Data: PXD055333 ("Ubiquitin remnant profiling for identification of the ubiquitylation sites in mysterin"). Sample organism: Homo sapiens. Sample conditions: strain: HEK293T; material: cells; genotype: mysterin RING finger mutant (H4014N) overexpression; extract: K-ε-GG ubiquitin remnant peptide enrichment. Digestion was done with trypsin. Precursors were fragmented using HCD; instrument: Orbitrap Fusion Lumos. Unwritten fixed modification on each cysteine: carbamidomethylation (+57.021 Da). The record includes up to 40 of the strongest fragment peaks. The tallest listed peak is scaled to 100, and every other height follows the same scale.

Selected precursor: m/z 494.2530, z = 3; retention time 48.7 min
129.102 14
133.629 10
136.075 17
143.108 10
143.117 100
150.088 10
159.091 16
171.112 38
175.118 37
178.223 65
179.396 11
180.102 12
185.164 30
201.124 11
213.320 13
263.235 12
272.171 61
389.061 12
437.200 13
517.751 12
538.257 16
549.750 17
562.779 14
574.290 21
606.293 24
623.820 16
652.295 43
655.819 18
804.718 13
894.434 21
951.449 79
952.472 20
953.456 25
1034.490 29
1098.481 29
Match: AVVLM(ox)GK(gg)NTMMR (99%)
Modifications: oxidation on M5 and a diglycine remnant of ubiquitin on K7
Chemical formula: C60H109N19O18S3
Precursor error: +0.8 ppm
Cleavages seen: 9 of 11
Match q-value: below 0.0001
Source protein: Large ribosomal subunit protein uL10 (RPLP0, P05388)
Species: Homo sapiens
Measured neutral mass: 1479.737 Da
Stretches of unproven order: A1-V2
Ions assigned:
y1	175.118
y3	437.200
y4	538.257
y5	652.295
y6	894.434
y7	951.449
y8	1098.481
y8^2	549.750
y9^2	606.293
y10^2	655.819
b2	171.112
y8-CH4SO	1034.490
y8-CH4SO^2	517.751
y9-CH4SO^2	574.290
y10-CH4SO^2	623.820
a2	143.117